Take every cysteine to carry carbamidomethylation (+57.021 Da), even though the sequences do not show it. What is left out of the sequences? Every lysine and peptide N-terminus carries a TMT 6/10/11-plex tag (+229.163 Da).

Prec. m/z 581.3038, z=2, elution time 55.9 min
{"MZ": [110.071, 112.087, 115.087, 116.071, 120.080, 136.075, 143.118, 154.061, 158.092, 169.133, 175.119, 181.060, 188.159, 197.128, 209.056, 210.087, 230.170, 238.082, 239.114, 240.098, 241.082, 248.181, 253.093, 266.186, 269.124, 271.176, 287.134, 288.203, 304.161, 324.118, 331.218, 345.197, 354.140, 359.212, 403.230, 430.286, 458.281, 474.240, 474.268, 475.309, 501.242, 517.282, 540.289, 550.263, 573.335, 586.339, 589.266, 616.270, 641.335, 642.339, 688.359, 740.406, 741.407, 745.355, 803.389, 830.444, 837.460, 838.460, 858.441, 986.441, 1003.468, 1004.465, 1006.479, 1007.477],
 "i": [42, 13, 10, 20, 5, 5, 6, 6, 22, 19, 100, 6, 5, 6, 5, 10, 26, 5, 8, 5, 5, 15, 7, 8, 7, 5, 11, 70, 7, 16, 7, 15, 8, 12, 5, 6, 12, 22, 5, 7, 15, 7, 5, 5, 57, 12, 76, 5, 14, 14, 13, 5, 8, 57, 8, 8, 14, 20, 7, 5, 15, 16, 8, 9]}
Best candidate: EDDVGIER (very strong, 99%)
Chemical formula: C45[13C]4H81N12[15N]O19
Calculated mass: 1160.5876 Da
Error: +4.7 ppm
Cleavages seen: 7 of 7
Protein match: Zinc finger CCCH domain-containing protein 13 (ZC3H13, Q5T200)
Position in protein: 972-979
Taxon: Homo sapiens
Precursor neutral mass: 1160.593 Da
Order not fixed by the main ion series: none
Marked peaks: 175.12 y1, 589.27 b3, 573.34 y5, 745.36 b5, 230.17 whole tag, 474.24 b2, 158.09 y1-NH3, 688.36 y6, 112.09 R-NH3 immonium, 359.21 b1, 287.13 y2-NH3, 803.39 y7, 830.44 a6, 304.16 y2, 858.44 b6, 331.22 a1, 474.27 y4

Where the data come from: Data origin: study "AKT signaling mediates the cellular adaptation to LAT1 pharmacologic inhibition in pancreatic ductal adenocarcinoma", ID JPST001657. Species sampled: Homo sapiens. Conditions of this sample: strain: MIA PaCa-2; material: cells. Protease: trypsin. Instrument used: Q Exactive.